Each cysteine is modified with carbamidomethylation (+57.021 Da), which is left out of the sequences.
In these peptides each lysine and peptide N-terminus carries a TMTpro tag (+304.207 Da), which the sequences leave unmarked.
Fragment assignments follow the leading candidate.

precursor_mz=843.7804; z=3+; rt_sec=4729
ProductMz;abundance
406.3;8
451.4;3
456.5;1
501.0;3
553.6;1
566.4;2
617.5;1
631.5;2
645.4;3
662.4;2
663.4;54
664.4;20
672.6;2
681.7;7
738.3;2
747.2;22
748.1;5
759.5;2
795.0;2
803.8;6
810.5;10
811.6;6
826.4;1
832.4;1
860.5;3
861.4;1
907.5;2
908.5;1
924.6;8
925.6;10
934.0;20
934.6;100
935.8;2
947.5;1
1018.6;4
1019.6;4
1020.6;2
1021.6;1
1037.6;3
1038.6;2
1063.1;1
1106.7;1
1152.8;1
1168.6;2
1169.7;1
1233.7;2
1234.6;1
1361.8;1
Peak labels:
451.4	y1+ +K
663.4	y3+ +PD
810.5	y4+ +F
924.6	y5+ +N
1037.6	y6+ +L
406.3	b1+ +T
759.5	b4+ +PQQ
860.5	b5+ +T
1018.6	b7+ +SA
1233.7	b9+ +SQ
1361.8	b10+ +Q
681.7	b10++
747.2	b11++ +M
934.0	b14++ +LNF
645.4	y3-H2O+
664.4	y3+ isotope
811.6	y4+ isotope
861.4	b5+ isotope
1038.6	y6+ isotope
1234.6	b9+ isotope
What it could be:
* TPQQTSASQQMLNFPDK [secure]
PTMs: only the fixed ones
Elemental formula: C97[13C]14H179N25[15N]4O35S
Monoisotopic mass: 2528.3190 Da
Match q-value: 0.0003
Protein: SWI/SNF complex subunit SMARCC2 (SMARCC2, Q8TAQ2)
Organism: Homo sapiens
Neutral mass: 2528.319 Da
Order not fixed by the main ion series: P2-Q4, S6-A7, S8-Q9, P15-D16

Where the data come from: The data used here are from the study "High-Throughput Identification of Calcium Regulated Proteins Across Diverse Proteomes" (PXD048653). The sample was prepared from Homo sapiens. Conditions of this sample: strain: HEK293T; material: cell lysate, soluble fraction after heating; treatment: thermal gradient 42-62 °C (PISA); fraction: 3. Digestion of the proteins employed trypsin. Instrument used: Orbitrap Eclipse. Fragmentation used: CID. Expect fragment mass errors of up to 0.5 m/z.